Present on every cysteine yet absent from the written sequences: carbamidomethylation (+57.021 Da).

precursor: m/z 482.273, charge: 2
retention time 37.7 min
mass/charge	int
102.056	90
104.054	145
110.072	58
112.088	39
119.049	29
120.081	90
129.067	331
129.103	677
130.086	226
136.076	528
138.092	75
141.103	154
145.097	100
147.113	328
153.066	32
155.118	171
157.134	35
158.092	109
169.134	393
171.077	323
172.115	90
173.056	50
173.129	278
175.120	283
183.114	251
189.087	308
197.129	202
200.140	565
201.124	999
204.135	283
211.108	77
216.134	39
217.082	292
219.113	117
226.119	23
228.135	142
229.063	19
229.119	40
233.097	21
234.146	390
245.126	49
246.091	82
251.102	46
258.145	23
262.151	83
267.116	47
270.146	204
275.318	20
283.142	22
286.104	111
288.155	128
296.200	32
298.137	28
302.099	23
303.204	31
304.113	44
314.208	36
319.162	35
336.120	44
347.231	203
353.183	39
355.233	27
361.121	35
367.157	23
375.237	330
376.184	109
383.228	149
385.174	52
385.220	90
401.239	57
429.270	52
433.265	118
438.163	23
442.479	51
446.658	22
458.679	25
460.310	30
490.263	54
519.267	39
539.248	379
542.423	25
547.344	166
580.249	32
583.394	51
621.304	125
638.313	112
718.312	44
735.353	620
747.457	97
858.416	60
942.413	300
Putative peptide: TDSISIISK [secure, 99%]
Modified residues: none
Calculated monoisotopic mass: 962.5284 Da
Intensity explained: 22%
Cleavages seen: 7 of 8
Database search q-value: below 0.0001
From protein: DNA replication and repair protein RecF (recF, A0AAE6IR10)
Location: 79-87
Neutral mass: 962.531 Da
Residues whose order the peaks leave open: T1-D2
Annotation:
  147.113 y1
  234.146 y2
  347.231 y3
  460.310 y4
  547.344 y5
  747.457 y7
  217.082 b2
  304.113 b3
  129.103 y1-H2O
  130.086 y1-NH3
  216.134 y2-H2O
  286.104 b3-H2O
  189.087 a2

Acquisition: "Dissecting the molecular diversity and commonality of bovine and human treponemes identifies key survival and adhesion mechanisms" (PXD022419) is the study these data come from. Sample conditions: material: cell pellet. Cleavage enzyme: trypsin. Data were collected on Q Exactive.